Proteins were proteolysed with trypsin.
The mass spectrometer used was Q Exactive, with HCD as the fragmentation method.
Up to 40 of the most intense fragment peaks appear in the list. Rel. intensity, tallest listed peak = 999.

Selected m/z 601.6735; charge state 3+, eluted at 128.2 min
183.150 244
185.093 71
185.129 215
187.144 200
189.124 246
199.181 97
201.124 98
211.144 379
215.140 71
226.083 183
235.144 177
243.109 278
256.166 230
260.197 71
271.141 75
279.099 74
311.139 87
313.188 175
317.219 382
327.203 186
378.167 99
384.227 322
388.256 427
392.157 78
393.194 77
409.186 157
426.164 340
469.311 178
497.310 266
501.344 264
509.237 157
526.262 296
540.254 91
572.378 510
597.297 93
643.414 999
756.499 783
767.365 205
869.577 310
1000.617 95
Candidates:
1. NGATTVASTMIIAALAGIK, 0.99
PTMs: none; Calculated mass: 1801.9972 Da; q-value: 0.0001; Stretches of unproven order: N1-A3, T4-T9, I18-K19
Peak assignments:
185.129	internal IA
201.124	internal TV
226.083	b3-NH3
243.109	b3
256.166	internal IAA
260.197	y2
313.188	internal ALAG
317.219	y3
327.203	internal AALA
388.256	y4
501.344	y5
526.262	b6-H2O
572.378	y6
597.297	b7-H2O
643.414	y7
756.499	y8
869.577	y9
1000.617	y10